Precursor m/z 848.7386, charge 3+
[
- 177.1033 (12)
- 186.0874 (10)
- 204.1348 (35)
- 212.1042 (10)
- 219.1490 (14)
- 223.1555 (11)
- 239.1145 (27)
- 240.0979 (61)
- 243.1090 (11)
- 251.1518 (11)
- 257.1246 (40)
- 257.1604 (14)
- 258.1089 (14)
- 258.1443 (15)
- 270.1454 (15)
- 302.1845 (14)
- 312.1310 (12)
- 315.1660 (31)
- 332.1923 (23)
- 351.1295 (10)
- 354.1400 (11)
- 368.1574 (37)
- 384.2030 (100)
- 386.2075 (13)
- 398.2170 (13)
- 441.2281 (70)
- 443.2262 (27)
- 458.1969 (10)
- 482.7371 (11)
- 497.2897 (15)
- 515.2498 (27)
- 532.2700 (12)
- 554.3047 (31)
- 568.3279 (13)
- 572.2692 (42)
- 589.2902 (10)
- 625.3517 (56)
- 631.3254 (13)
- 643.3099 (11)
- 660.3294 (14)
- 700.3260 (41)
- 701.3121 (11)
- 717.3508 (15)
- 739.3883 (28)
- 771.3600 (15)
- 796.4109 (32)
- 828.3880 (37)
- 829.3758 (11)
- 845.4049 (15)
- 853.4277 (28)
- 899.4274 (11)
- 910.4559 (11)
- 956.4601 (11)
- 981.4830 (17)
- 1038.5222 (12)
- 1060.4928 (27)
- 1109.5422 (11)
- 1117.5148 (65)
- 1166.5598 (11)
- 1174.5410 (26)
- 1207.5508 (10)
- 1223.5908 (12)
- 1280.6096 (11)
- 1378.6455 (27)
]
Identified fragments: no ion series assigned
Hits: no confident match
Observed mass: 2543.194 Da

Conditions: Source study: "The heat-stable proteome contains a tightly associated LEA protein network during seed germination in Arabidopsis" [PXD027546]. Sample: Arabidopsis thaliana. Protease: trypsin. MS instrument: Q Exactive HF | fragmentation: HCD.